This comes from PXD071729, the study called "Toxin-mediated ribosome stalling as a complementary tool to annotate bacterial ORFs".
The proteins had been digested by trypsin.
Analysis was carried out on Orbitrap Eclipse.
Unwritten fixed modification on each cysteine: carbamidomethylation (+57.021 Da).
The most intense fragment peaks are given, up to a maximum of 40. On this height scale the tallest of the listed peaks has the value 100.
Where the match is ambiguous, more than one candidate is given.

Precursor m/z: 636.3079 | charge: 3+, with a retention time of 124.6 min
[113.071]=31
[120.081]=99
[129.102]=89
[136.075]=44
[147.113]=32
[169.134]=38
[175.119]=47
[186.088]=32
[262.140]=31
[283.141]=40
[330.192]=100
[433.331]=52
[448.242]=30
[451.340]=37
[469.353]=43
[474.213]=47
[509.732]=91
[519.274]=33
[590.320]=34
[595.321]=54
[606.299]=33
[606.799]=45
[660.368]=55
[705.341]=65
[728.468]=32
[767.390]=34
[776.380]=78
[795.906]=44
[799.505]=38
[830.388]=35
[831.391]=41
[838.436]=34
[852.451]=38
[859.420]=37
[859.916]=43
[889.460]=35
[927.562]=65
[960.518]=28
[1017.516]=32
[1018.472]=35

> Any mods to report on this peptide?
No, nothing to report.

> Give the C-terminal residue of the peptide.
It is lysine (K).

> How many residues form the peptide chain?
Peptide length = 20 residues.

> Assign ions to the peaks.
129.102 y_1-H2O; 147.113 y_1; 186.088 b_3; 262.140 y_2; 448.242 y_4; 474.213 b_10^2; 509.732 b_11^2; 519.274 y_5; 590.320 y_6; 705.341 y_7; 767.390 y_15^2; 776.380 y_8; 795.906 y_16^2; 889.460 y_9; 960.518 y_10; 1017.516 y_11; 1018.472 b_11

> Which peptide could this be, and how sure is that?
GGAMGHLHEGALADAASVDK
Confidence in the match: firm, 99%

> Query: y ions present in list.
y1, y2, y4, y5, y6, y7, y8, y9, y10, y11, y15 and y16.